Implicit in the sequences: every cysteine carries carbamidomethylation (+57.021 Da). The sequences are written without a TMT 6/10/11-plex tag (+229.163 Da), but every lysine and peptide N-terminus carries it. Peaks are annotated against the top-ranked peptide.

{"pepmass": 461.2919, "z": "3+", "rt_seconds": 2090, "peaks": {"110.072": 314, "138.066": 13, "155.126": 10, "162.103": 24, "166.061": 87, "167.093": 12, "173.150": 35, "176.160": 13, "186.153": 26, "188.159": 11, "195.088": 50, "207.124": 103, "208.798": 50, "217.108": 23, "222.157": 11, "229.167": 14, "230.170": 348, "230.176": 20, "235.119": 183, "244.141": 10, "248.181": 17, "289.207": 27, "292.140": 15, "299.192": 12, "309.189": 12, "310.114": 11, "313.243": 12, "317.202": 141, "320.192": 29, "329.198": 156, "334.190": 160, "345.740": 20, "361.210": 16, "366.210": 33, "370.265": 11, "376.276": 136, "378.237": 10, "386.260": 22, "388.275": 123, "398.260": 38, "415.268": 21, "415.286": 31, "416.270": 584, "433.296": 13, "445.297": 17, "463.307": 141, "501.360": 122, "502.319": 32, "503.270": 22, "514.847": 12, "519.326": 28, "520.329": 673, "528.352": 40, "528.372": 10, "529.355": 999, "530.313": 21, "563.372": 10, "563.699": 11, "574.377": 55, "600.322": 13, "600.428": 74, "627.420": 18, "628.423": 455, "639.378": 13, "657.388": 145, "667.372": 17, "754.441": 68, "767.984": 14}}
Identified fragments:
376.276	y1
463.307	y2
520.329	y3
657.388	y4
329.198	y4++
754.441	y5
317.202	b1
416.270	b2
529.355	b3
628.423	b4
445.297	y2-H2O
502.319	y3-H2O
639.378	y4-H2O
320.192	y4-H2O++
398.260	b2-H2O
289.207	a1
388.275	a2
501.360	a3
600.428	a4
167.093	int(HG-CO)
195.088	int(HG)
207.124	int(PH-CO)
235.119	int(PH)
292.140	int(PHG)
334.190	int(VPH)
110.072	Imm-H
230.170	tag ion
Leading candidate: SVLVPHGSK (near certain, 99%)
Elemental formula: C57[13C]8H110N14[15N]2O16
Precursor mass error: +3.2 ppm
Intensity explained: 86%
Order not shown by the fragments: none

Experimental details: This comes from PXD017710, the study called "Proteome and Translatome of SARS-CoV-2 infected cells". The sample was sourced from Homo sapiens. Conditions of this sample: run type: fraction series; material: cells; fraction: 8. Enzymatic digestion was performed using trypsin. Instrument = Q Exactive HF; fragmentation = HCD.